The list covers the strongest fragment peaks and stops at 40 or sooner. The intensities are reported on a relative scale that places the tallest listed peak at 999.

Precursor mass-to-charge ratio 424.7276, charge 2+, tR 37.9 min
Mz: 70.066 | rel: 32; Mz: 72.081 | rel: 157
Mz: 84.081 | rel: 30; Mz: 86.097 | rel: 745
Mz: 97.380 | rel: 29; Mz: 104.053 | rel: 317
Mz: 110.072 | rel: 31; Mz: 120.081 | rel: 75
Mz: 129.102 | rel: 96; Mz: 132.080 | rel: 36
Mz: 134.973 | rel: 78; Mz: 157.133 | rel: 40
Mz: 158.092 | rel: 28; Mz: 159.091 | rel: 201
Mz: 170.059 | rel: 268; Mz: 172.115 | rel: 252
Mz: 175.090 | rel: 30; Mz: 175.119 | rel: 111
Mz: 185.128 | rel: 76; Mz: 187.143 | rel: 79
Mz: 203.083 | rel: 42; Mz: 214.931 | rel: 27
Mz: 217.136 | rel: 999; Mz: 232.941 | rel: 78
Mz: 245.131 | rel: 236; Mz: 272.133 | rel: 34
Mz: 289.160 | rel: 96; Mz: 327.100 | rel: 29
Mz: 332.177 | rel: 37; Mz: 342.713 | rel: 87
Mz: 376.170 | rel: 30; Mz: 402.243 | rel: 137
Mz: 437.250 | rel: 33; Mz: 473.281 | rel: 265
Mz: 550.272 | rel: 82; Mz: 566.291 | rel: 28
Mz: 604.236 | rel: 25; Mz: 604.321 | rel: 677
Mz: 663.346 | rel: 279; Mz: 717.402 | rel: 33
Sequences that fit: {"MIMALGGR": "99%"}
Calculated mass: 847.4408 Da | Mass error: -0.2 ppm | Bonds covered: 6 of 7 | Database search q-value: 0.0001 | From protein: Mitochondrial inner membrane m-AAA protease component YTA10 (AFG3, P39925) | Location: 610-617 | Organism: Saccharomyces cerevisiae | Residues the ladder does not order: none
Annotated peaks:
Mz: 70.066 | rel: 32 | id: unknown; Mz: 72.081 | rel: 157 | id: unknown
Mz: 84.081 | rel: 30 | id: unknown; Mz: 86.097 | rel: 745 | id: immonium L/I
Mz: 97.380 | rel: 29 | id: unknown; Mz: 104.053 | rel: 317 | id: immonium M
Mz: 110.072 | rel: 31 | id: unknown; Mz: 120.081 | rel: 75 | id: unknown
Mz: 129.102 | rel: 96 | id: unknown; Mz: 132.080 | rel: 36 | id: unknown
Mz: 134.973 | rel: 78 | id: unknown; Mz: 157.133 | rel: 40 | id: internal AL-CO
Mz: 158.092 | rel: 28 | id: y1-NH3; Mz: 159.091 | rel: 201 | id: unknown
Mz: 170.059 | rel: 268 | id: unknown; Mz: 172.115 | rel: 252 | id: unknown
Mz: 175.090 | rel: 30 | id: internal MA-CO; Mz: 175.119 | rel: 111 | id: y1
Mz: 185.128 | rel: 76 | id: internal AL; Mz: 187.143 | rel: 79 | id: unknown
Mz: 203.083 | rel: 42 | id: internal MA; Mz: 214.931 | rel: 27 | id: unknown
Mz: 217.136 | rel: 999 | id: a2; Mz: 232.941 | rel: 78 | id: unknown
Mz: 245.131 | rel: 236 | id: b2; Mz: 272.133 | rel: 34 | id: y3-NH3
Mz: 289.160 | rel: 96 | id: y3; Mz: 327.100 | rel: 29 | id: unknown
Mz: 332.177 | rel: 37 | id: unknown; Mz: 342.713 | rel: 87 | id: unknown
Mz: 376.170 | rel: 30 | id: b3; Mz: 402.243 | rel: 137 | id: y4
Mz: 437.250 | rel: 33 | id: unknown; Mz: 473.281 | rel: 265 | id: y5
Mz: 550.272 | rel: 82 | id: unknown; Mz: 566.291 | rel: 28 | id: unknown
Mz: 604.236 | rel: 25 | id: unknown; Mz: 604.321 | rel: 677 | id: y6
Mz: 663.346 | rel: 279 | id: unknown; Mz: 717.402 | rel: 33 | id: y7

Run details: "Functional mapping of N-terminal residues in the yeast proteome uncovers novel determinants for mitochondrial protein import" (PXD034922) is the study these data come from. The material is from Saccharomyces cerevisiae. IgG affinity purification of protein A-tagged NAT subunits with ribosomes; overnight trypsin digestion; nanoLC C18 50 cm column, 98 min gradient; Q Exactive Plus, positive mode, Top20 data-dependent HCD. Conditions of this sample: strain: BY4741; material: cells; genotype: NAT3-protein A tagged; treatment: bait Nat3p (NatB); extract: IgG affinity purification of translating ribosomes (sel-TRAP). Enzyme: trypsin. Tandem mass spectra were obtained by HCD.